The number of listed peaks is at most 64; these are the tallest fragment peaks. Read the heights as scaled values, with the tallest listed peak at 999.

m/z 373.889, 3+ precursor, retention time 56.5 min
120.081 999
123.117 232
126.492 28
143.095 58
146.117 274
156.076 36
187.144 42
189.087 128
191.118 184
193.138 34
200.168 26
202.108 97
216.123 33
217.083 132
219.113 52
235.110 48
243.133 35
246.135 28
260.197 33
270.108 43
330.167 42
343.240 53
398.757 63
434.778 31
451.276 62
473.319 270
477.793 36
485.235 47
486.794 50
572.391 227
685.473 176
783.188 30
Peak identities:
mz,ion
120.081,imm F
189.087,int SE-CO
191.118,a2
217.083,int SE
219.113,b2
243.133,int EL
260.197,y2
330.167,int SEL
343.240,y6++
398.757,y7-H2O++
451.276,y8++
473.319,y4
477.793,y9-H2O++
486.794,y9++
572.391,y5
685.473,y6
Likeliest peptide: FASELVGRLK [very strong, 99%]
Matched intensity: 70%
Protein: Vitellogenin (RvY_01318-1, A0A1D1UN12)
Residues: 586-595
Observed mass: 1118.645 Da

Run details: Species in the dataset: Ramazzottius varieornatus and Hypsibius exemplaris. Sample details: material: storage cells; treatment: starved 48 h. Proteins were proteolysed with trypsin. Measured on Orbitrap Exploris 480 (HCD).